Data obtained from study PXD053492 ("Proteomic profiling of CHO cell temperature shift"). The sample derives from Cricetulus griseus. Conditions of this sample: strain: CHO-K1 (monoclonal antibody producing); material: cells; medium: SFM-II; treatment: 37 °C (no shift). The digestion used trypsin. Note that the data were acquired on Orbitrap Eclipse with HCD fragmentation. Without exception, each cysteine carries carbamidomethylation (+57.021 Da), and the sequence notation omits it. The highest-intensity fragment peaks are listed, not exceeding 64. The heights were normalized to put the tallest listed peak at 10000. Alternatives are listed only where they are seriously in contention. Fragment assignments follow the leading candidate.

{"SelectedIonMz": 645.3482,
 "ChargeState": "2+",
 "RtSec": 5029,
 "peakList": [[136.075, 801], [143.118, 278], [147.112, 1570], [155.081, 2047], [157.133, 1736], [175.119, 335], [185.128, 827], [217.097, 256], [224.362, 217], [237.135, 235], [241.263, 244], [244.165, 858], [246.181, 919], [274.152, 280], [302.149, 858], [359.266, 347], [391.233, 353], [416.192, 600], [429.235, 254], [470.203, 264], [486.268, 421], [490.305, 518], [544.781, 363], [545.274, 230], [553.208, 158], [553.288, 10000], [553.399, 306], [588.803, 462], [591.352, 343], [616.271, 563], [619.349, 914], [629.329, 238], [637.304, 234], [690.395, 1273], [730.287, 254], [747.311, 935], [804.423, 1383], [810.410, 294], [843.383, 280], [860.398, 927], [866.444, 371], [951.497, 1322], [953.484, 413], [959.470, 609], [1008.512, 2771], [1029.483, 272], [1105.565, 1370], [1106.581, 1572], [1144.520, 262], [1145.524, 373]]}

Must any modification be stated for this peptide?
No, there is none to report.

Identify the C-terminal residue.
Lysine, symbol K.

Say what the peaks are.
147.112  y1+
246.181  y2+
359.266  y3+
490.305  y4+
619.349  y5+
690.395  y6+
804.423  y7+
951.497  y8+
1008.512  y9+
1105.565  y10+
553.288  y10++
588.803  y11++
185.128  b2+
486.268  b5+
544.781  y10-NH3++
157.133  a2+
155.081  internal PG
302.149  internal PGF
416.192  internal PGFN
616.271  internal PGFNAE

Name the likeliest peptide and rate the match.
LAPGFNAEMIVK
Conf.: very strong, 99%